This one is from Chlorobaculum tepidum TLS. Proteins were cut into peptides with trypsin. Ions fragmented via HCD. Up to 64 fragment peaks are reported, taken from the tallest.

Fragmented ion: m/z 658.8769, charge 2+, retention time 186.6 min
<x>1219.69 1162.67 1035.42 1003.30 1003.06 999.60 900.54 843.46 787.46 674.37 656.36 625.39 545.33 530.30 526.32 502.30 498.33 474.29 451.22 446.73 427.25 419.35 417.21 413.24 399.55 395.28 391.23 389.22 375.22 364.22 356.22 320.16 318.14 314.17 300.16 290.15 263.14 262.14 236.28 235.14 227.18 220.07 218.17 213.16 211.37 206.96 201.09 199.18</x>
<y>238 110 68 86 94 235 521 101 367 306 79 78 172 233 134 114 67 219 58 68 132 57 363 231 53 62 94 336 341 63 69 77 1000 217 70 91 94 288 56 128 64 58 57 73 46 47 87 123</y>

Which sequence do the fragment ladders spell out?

Taking the precursor at m/z 658.8769 with its charge of 2+, we get a neutral mass of 1315.739 Da.

For the y series, read from the C-terminus and start from water plus a proton (19.018):
y2 262.14: +243.12 = a gap that fits D + K, or R + S (order open)
y3 375.22: +113.08 = L/I
y4 474.29: +99.07 = V
y5 545.33: +71.04 = A
y6 674.37: +129.04 = E
y7 787.46: +113.09 = L/I
y8 900.54: +113.08 = L/I
y9 999.60: +99.06 = V
y10 1162.67: +163.07 = Y
y11 1219.69: +57.02 = G
From the last y ion to the whole peptide (MH+): 97.06 = P

b ladder from the N-terminus, baseline proton = 1.007:
b? 318.14: +317.13 = a gap that fits M + W (order open)
b? 417.21: +99.07 = V
b? 530.30: +113.09 = L/I
b? 843.46: +313.16 = an open gap

So far the sequence reads PGYVLLEAVL{243.12}, with masses in place of the unread parts. Mass does not tell L from I, so L stands for either.

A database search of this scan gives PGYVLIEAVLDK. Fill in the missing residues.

243.12: DK, 243.122 by calculation
Peptide mass: 1315.739 Da (calculated).

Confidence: almost certain, 99%
Peak identities: 318.14 (b3+), 900.54 (y8+), 787.46 (y7+), 417.21 (b4+), 375.22 (y3+), 389.22 (a4+), 674.37 (y6+), 262.14 (y2+), 1219.69 (y11+), 999.60 (y9+), 530.30 (b5+), 413.24 (int. IEAV), 474.29 (y4+), 314.17 (int. IEA), 545.33 (y5+), 427.25 (int. LIEA), 235.14 (int. YV-CO), 199.18 (int. LI-CO), 502.30 (a5+), 1162.67 (y10+), 843.46 (b8+), 263.14 (int. YV), 290.15 (a3+), 201.09 (int. EA), 656.36 (y6-H2O+), 320.16 (int. GYV), 213.16 (int. VL), 300.16 (int. EAV), 356.22 (int. LIE), 227.18 (int. LI)